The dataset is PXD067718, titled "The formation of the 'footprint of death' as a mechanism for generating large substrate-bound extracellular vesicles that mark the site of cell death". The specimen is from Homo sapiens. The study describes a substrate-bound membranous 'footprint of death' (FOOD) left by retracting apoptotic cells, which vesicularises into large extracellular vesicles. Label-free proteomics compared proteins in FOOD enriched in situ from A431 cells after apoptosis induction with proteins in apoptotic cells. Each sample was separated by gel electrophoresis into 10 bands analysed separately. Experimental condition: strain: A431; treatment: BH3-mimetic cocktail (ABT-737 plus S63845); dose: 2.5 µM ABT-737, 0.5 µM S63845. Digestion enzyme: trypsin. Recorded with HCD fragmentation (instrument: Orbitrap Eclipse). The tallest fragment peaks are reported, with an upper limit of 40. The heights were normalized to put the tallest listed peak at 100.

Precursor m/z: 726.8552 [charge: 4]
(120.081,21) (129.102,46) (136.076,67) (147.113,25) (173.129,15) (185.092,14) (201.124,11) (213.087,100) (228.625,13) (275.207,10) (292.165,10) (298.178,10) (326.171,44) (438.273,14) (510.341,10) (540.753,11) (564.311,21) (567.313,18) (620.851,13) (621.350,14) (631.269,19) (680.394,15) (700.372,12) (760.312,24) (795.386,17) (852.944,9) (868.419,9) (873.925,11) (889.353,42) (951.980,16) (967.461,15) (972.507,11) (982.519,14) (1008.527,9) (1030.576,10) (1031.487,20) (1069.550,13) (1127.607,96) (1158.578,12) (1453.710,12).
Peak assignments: 147.11 y1 | 275.21 y2 | 438.27 y3 | 567.31 y4 | 680.39 y5 | 972.51 y7 | 1158.58 y9 | 795.39 y12^2 | 951.98 y15^2 | 1008.53 y16^2 | 631.27 b5 | 760.31 b6 | 889.35 b7 | 873.93 b14^2 | 1031.49 b17^2 | 129.10 y1-H2O | 173.13 int IS-CO | 201.12 int IS | 292.17 int YK | 120.08 imm F | 136.08 imm Y
Peptide: DRTEEEEISLIHFFGEEYLEYKK
Confidence in the match: confident, 99%
Mods: none | Formula: C132H194N30O44 | Species: Homo sapiens | Observed mass: 2903.392 Da | Order not fixed by the main ion series: D1-E5, S9-I11, H12-F14, G15-E16